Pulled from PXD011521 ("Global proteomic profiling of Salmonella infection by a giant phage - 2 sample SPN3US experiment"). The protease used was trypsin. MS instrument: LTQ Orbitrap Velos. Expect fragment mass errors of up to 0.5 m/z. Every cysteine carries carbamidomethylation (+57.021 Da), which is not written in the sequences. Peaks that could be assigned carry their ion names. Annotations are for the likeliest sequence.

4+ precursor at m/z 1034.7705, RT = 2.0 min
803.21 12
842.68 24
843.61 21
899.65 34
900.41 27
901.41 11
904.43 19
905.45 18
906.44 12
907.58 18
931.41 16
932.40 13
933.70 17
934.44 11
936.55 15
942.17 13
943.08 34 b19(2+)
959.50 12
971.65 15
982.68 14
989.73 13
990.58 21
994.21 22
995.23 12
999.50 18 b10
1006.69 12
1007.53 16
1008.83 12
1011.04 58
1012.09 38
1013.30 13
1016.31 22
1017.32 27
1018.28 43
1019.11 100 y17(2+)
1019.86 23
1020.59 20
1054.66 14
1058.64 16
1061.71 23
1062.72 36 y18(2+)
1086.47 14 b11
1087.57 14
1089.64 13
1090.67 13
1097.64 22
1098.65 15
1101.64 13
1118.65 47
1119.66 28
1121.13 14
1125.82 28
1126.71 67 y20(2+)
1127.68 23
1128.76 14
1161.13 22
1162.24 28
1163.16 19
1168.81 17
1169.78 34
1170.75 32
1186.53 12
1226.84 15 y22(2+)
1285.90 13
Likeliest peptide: LAVVSTANQDSPLMGEAISGASGYPILGLDVWEHAYYLK
Confidence: fairly high, 90%
Modified residues: none; Theoretical neutral mass: 4135.0612 Da; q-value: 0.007; Observed mass: 4135.053 Da